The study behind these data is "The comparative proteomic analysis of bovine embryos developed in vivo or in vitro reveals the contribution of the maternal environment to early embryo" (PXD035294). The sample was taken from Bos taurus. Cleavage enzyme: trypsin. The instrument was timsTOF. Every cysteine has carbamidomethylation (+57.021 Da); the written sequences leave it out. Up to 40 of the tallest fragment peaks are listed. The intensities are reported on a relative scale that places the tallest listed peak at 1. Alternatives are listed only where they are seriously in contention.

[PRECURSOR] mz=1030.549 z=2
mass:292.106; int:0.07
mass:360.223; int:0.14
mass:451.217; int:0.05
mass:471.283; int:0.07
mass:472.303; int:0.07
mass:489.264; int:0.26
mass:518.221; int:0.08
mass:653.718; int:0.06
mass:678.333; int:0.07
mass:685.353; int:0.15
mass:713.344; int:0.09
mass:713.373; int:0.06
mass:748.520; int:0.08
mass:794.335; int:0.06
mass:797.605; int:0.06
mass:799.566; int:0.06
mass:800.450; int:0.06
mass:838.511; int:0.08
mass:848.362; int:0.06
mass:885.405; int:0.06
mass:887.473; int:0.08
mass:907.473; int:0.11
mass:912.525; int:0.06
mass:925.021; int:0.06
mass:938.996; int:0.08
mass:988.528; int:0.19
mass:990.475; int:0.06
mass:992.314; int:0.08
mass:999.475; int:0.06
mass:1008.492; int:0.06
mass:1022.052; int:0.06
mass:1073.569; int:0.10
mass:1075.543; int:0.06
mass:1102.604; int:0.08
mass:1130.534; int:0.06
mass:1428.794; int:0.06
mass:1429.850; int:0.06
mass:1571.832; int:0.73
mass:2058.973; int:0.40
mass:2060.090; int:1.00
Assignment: FVLEPELMLTSDITGPVAK
Confidence in the match: 0.90
Molecular formula: C94H154N20O29S | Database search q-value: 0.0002 | Protein match: UDP-glucose ceramide glucosyltransferase-like 1 (UGGT2, A0AAA9RVW3) | Protein's organism: Bos taurus | Neutral mass: 2059.083 Da
Explained peaks: b3 at 360.223, y5 at 471.283, b4 at 489.264, PELMLT internal at 685.353, y8 at 800.450, y9 at 887.473, y17^2 at 907.473, y10 at 988.528, y15 at 1571.832